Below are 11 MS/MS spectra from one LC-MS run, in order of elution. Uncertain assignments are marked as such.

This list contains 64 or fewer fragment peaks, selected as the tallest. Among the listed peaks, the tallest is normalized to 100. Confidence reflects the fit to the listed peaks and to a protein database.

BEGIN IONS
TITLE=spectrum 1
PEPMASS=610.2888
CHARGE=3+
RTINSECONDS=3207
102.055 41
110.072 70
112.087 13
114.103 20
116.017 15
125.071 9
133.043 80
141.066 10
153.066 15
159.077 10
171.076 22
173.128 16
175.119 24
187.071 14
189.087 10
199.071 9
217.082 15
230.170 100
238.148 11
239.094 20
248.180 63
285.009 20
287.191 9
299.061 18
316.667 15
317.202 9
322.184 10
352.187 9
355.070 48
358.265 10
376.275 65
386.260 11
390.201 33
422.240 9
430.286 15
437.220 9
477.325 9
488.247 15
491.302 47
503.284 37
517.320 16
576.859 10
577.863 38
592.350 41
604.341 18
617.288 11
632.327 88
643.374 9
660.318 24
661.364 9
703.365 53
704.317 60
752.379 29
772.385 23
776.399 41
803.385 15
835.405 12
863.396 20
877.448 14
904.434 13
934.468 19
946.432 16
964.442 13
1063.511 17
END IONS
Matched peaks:
* 102.055 = imm. E
* 112.087 = imm. R-NH3
* 133.043 = imm. C(cam)
* 175.119 = y1
* 230.170 = tag ion
* 390.201 = b1
* 503.284 = b2
* 632.327 = b3
* 703.365 = b4
* 835.405 = a5
* 863.396 = b5
Sequence: [+229.1629]-C[+57.0215]LEAC[+57.0215]VISEETMR via the M+2 peak
Match confidence: 90%
Elemental formula: C71[13C]4H128N19[15N]O26S3
Protein match: Complement factor H (CFH, Q28085)

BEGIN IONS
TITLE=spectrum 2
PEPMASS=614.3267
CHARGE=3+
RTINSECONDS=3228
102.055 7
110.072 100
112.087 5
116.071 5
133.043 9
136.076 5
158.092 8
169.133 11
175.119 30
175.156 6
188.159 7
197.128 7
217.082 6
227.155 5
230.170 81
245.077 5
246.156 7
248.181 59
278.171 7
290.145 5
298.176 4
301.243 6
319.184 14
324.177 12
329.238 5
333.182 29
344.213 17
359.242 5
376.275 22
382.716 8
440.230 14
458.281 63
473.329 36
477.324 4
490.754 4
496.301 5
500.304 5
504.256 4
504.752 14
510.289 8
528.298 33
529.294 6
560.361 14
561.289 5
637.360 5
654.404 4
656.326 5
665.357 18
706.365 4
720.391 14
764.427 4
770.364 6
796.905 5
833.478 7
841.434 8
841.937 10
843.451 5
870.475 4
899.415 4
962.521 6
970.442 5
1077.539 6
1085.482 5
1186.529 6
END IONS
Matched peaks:
* 102.055 = imm. E
* 110.072 = imm. H
* 133.043 = imm. C(cam)
* 217.082 = internal N[+0.9840]E-CO
* 230.170 = tag ion
* 245.077 = internal N[+0.9840]E
* 324.177 = b4-H2O^2
* 333.182 = b4^2
* 344.213 = b1
* 376.275 = y1
* 382.716 = b5^2
* 440.230 = b6^2
* 473.329 = y2
* 500.304 = a3
* 504.752 = b7^2
* 510.289 = b3-H2O
* 528.298 = b3
* 560.361 = y3
* 561.289 = b8^2
* 637.360 = a4
* 665.357 = b4
* 720.391 = y4
* 764.427 = b5
* 833.478 = y5
* 962.521 = y6
* 1077.539 = y7
Sequence: [+229.1629]-NPSHVN[+0.9840]ELC[+57.0215]SPK[+229.1629]
Match confidence: 99%
Elemental formula: C73[13C]8H131N19[15N]2O25S

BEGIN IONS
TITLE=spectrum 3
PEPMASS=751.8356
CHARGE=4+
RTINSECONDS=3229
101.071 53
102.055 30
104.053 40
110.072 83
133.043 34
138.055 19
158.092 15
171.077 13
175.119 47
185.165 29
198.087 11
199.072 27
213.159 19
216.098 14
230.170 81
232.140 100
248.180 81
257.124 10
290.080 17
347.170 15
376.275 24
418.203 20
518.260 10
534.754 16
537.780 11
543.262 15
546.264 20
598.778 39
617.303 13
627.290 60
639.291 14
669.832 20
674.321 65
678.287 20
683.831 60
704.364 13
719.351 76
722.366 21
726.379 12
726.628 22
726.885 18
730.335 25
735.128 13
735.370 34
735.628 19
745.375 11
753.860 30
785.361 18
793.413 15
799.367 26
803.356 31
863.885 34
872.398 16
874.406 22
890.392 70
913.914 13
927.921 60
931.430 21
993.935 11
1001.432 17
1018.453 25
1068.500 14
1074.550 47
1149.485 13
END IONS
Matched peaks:
* 101.071 = imm. Q
* 102.055 = imm. E
* 104.053 = imm. M
* 110.072 = imm. H
* 133.043 = imm. C(cam)
* 158.092 = y1-NH3
* 175.119 = y1
* 198.087 = internal QS-H2O
* 216.098 = internal QS
* 230.170 = tag ion
* 232.140 = y2
* 257.124 = internal GAQ
* 290.080 = internal C[+57.0215]E
* 347.170 = y3
* 418.203 = y4
* 518.260 = b2
* 534.754 = b7^2
* 546.264 = y5
* 598.778 = b8^2
* 617.303 = y6
* 627.290 = b9^2
* 639.291 = y12^2
* 674.321 = y7
* 678.287 = b3
* 683.831 = b10^2
* 719.351 = b11^2
* 785.361 = y8-H2O
* 799.367 = b12^2
* 803.356 = y8
* 863.885 = b13^2
* 872.398 = y9-H2O
* 874.406 = b5
* 890.392 = y9
* 927.921 = b14^2
* 931.430 = b6
* 1001.432 = y10-NH3
* 1018.453 = y10
* 1068.500 = b7
* 1149.485 = y11
Sequence: [+229.1629]-C[+57.0215]QC[+57.0215]PVGHQGLAC[+57.0215]EQMQSEGAQADGR via the M+1 peak
Match confidence: 99%
Elemental formula: C115[13C]4H192N39[15N]O43S4
Protein match: Complement component 8, alpha polypeptide (C8A, Q2KIH5)

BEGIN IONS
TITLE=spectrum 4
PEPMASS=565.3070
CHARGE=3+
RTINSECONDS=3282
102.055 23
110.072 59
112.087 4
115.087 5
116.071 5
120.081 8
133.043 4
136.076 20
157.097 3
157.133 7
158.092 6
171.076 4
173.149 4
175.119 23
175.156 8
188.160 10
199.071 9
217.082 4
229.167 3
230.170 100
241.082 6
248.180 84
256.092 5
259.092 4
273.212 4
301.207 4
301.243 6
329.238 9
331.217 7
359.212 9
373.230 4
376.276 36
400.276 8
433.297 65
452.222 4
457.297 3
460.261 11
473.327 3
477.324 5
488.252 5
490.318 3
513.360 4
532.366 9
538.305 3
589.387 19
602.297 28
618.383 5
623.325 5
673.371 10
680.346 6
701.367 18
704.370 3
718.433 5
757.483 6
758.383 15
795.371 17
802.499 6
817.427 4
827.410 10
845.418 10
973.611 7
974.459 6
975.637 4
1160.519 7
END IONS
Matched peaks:
* 102.055 = imm. E
* 230.170 = tag ion
* 331.217 = a1
* 359.212 = b1
* 376.276 = y1
* 433.297 = y2
* 460.261 = a2
* 488.252 = b2
* 532.366 = y3
* 589.387 = y4
* 602.297 = b4
* 673.371 = a5
* 701.367 = b5
* 718.433 = y5
* 758.383 = b6
* 817.427 = a7
* 827.410 = b7-H2O
* 845.418 = b7
* 974.459 = b8
* 1160.519 = b10
Sequence: [+229.1629]-EEGGVGSEEGVGK[+229.1629] via the M+2 peak
Match confidence: 90%
Elemental formula: C65[13C]8H120N16[15N]2O27

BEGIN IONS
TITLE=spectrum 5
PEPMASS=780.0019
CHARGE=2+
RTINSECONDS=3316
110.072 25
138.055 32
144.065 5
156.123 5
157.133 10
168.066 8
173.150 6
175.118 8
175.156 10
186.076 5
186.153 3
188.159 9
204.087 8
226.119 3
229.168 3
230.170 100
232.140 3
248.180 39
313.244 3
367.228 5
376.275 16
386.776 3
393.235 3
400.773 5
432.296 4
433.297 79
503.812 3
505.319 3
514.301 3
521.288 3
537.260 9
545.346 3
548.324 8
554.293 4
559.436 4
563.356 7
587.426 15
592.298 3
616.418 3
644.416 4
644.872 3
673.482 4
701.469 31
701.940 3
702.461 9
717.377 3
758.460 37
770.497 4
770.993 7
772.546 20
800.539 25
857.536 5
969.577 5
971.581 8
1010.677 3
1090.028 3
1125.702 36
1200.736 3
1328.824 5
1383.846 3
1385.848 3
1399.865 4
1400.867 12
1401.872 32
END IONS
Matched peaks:
* 230.170 = tag ion
* 376.275 = y1
* 433.297 = y2
* 548.324 = y3
* 559.436 = a1
* 563.356 = b6^2
* 587.426 = b1
* 673.482 = a2
* 701.469 = b2
* 758.460 = y5
* 770.497 = precursor-H2O^2
* 770.993 = precursor-NH3^2
* 772.546 = a3
* 800.539 = b3
* 857.536 = y6
* 1010.677 = b5
* 1125.702 = b6
Sequence: [+229.1629]-K[+229.1629]NVPIDGK[+229.1629] via the M+1 peak
Match confidence: 99%
Elemental formula: C62[13C]12H127N14[15N]3O18
Protein match: Complement component C8 beta chain (C8B, A0AAA9TJ14)

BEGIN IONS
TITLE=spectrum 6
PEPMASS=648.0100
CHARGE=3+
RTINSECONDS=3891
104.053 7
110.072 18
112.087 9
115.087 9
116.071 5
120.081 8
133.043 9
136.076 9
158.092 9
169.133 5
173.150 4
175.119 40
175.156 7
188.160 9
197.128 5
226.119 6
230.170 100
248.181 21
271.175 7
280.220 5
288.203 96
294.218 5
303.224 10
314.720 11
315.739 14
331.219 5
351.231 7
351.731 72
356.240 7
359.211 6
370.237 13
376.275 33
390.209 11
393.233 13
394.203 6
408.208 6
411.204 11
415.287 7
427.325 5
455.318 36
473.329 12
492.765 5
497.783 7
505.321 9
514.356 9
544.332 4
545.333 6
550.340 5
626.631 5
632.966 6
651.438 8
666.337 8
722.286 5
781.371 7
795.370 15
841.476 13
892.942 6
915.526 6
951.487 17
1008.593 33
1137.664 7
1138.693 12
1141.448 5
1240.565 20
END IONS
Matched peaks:
* 112.087 = imm. R-NH3
* 133.043 = imm. C(cam)
* 136.076 = imm. Y
* 158.092 = y1-NH3
* 175.119 = y1
* 230.170 = tag ion
* 294.218 = b1^2
* 351.731 = b2^2
* 390.209 = y3
* 497.783 = b4^2
* 722.286 = y6
* 1240.565 = y10
Sequence: [+229.1629]-K[+229.1629]N[+0.9840]YELLC[+57.0215]GDNTR
Match confidence: 99%
Elemental formula: C77[13C]8H138N20[15N]2O27S
Protein match: Serotransferrin (TF, Q29443)

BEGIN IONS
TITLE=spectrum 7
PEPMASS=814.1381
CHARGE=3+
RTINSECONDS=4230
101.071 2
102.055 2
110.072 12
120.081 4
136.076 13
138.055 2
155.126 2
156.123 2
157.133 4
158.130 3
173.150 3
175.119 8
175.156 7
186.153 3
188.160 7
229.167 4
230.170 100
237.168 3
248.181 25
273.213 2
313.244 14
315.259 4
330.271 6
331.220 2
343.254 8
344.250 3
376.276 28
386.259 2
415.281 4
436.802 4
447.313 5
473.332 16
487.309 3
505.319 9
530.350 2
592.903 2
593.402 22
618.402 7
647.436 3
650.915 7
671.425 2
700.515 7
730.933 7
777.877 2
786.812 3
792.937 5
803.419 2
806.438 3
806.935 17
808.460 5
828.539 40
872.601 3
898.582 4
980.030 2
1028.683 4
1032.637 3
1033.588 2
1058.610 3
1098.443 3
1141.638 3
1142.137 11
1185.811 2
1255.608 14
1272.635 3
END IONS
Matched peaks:
* 102.055 = imm. E
* 230.170 = tag ion
* 315.259 = a1
* 343.254 = b1
* 376.276 = y1
* 415.281 = b3^2
* 487.309 = y2-H2O
* 505.319 = y2
* 593.402 = y6^2
* 618.402 = y3
* 650.915 = y7^2
* 700.515 = b2
* 730.933 = y8^2
* 806.935 = b7^2
* 808.460 = precursor-NH3^3
* 828.539 = y5
* 1255.608 = b6
Sequence: [+229.1629]-LK[+229.1629]EC[+47.9847]C[+57.0215]DK[+229.1629]PLLEK[+229.1629]
Match confidence: 90%
Elemental formula: C95[13C]16H190N20[15N]4O31S2
Protein match: Albumin (ALB, P02769)

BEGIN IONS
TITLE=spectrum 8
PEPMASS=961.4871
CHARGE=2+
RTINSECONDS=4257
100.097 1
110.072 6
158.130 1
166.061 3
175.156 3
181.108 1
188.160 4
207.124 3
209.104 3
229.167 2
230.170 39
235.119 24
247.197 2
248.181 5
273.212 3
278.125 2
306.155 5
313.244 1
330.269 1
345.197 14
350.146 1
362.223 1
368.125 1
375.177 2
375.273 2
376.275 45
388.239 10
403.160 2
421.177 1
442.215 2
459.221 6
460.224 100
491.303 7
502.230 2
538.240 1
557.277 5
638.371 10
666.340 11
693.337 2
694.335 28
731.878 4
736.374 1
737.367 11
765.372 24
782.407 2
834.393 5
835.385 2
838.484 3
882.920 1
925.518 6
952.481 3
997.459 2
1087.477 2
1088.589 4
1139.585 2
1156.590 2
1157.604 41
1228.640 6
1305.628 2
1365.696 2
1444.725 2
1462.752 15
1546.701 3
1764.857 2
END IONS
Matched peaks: none
Sequence: no peptide assigned

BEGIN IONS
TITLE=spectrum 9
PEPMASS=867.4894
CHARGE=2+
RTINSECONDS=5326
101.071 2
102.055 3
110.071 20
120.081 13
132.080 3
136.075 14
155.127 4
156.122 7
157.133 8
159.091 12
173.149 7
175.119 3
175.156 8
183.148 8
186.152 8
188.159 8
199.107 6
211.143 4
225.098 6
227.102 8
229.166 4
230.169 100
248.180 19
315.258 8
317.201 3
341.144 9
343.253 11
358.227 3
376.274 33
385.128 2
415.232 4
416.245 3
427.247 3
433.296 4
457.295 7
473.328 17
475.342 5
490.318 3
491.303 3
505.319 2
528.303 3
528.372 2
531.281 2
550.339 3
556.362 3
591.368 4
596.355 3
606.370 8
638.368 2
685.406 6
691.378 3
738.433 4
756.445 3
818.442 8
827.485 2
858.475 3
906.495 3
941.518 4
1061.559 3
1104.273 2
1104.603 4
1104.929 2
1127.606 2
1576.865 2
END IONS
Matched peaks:
* 102.055 = imm. E
* 159.091 = imm. W
* 230.169 = tag ion
* 315.258 = a1
* 343.253 = b1
* 376.274 = y1
* 457.295 = b2
* 475.342 = y2
* 528.372 = a3
* 556.362 = b3
* 685.406 = b4
* 738.433 = b5-H2O
* 756.445 = b5
* 827.485 = b6
* 858.475 = precursor-NH3^2
* 906.495 = y5
* 941.518 = b7
* 1127.606 = b8
Sequence: [+229.1629]-LNVEAANWMVK[+229.1629] via the M+1 peak
Match confidence: 90%
Elemental formula: C73[13C]8H131N17[15N]2O20S
Protein match: Phosphatidylinositol-glycan-specific phospholipase D (GPLD1, P80109)

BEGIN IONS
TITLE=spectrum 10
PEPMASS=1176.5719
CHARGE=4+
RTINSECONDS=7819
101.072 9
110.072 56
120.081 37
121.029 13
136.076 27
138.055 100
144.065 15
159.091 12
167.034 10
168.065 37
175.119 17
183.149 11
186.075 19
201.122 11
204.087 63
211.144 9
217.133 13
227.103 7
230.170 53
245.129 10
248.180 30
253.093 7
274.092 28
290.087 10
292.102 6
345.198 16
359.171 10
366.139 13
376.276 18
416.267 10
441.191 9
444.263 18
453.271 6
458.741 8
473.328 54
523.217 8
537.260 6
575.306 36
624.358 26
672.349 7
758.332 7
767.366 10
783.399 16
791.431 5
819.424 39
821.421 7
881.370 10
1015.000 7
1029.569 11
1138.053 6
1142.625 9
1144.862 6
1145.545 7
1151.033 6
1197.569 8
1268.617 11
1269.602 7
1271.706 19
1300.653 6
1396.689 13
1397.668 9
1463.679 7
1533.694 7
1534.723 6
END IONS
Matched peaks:
* 101.072 = imm. Q
* 110.072 = imm. H
* 120.081 = imm. F
* 136.076 = imm. Y
* 175.119 = y1
* 230.170 = tag ion
* 345.198 = b1
* 359.171 = internal PFN
* 416.267 = y3
* 444.263 = b2
* 453.271 = internal PLLE
* 523.217 = internal PFYD
* 575.306 = b3
* 624.358 = y5
* 672.349 = b4
* 767.366 = y13^2
* 791.431 = a5
* 819.424 = b5
* 1015.000 = b15^2
* 1029.569 = b7
* 1145.545 = b26^3
* 1197.569 = y10
* 1268.617 = y11
* 1271.706 = b9
* 1396.689 = y12
* 1463.679 = y24^2
Sequence: [+229.1629]-N[+0.9840]VMPFPLLEPFNFHDVFQPFYDMIHQAQQAMDAHLQR via the M+1 peak
Match confidence: 90%
Elemental formula: C214[13C]4H314N53[15N]O57S3
Protein match: Clusterin (CLU, P17697)

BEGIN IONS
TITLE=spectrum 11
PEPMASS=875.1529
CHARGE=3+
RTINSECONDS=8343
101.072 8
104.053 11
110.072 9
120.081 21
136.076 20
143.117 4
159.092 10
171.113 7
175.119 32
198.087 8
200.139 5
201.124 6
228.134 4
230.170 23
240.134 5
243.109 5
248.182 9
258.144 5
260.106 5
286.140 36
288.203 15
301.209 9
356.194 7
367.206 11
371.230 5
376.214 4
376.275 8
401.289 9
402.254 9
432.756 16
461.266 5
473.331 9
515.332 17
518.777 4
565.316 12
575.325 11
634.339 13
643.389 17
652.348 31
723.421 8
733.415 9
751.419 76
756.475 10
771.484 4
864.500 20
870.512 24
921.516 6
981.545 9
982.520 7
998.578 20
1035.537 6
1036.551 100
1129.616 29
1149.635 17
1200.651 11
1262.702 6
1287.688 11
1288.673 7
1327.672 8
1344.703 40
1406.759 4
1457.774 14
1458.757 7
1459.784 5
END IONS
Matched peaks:
* 101.072 = imm. Q
* 104.053 = imm. M
* 136.076 = imm. Y
* 143.117 = internal LG-CO
* 171.113 = internal LG
* 175.119 = y1
* 200.139 = internal NL-CO
* 228.134 = internal NL
* 230.170 = tag ion
* 240.134 = internal LGS-H2O
* 243.109 = internal QN
* 258.144 = internal LGS
* 286.140 = internal LGD
* 288.203 = y2
* 301.209 = b1
* 356.194 = internal QNL
* 371.230 = internal ILGS
* 401.289 = y3
* 402.254 = b2
* 515.332 = y4
* 565.316 = b3
* 634.339 = b4-H2O
* 643.389 = y5
* 652.348 = b4
* 723.421 = a5
* 733.415 = b5-H2O
* 751.419 = b5
* 756.475 = y6
* 864.500 = b6
* 870.512 = y7
* 921.516 = b7
* 981.545 = y8-NH3
* 998.578 = y8
* 1036.551 = b8
* 1149.635 = b9
* 1262.702 = b10
* 1406.759 = b12
* 1459.784 = b13-H2O
Sequence: [+229.1629]-ATYSVLGDILGSAM[+15.9949]QNLQNLLR via the M+1 peak
Match confidence: 90%
Elemental formula: C111[13C]4H193N30[15N]O36S
Protein match: Pregnancy zone protein (LOC506828, F1MJK3)

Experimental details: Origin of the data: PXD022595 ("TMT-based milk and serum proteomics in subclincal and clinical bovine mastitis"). This one is from Bos taurus. The sample: material: serum. Digestion: trypsin. MS/MS acquired on Q Exactive.